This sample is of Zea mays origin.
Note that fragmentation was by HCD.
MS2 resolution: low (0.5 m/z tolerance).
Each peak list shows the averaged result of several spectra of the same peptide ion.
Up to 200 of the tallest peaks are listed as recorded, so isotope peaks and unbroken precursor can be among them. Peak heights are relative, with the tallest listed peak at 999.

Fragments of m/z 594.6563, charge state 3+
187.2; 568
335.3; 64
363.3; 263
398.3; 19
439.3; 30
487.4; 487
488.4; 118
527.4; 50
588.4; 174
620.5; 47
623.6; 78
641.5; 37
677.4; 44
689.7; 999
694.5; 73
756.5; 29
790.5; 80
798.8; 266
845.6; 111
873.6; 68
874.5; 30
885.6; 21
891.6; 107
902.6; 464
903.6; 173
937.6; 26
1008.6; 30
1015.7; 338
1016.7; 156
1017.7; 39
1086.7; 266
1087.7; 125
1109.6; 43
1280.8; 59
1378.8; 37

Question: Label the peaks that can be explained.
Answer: 487.4: y5 | 588.4: y6 +T | 845.6: y9 +SGL | 902.6: y10 +G | 1015.7: y11 +L | 1086.7: y12 +A | 1280.8: y14 +GH | 689.7: y15++ +P | 798.8: y17++ +AF | 187.2: b2 +SV | 937.6: b10 | 885.6: y10-NH3 | 488.4: y5 isotope | 903.6: y10 isotope | 1016.7: y11 isotope | 1087.7: y12 isotope

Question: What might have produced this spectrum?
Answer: SVAFPGHALGSGLTPTAAK
P(correct): 99%

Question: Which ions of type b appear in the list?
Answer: b2 and b10.

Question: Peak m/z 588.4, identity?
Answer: The peak at m/z 588.4 is y6: the last 6 residues (TPTAAK), charge 1+.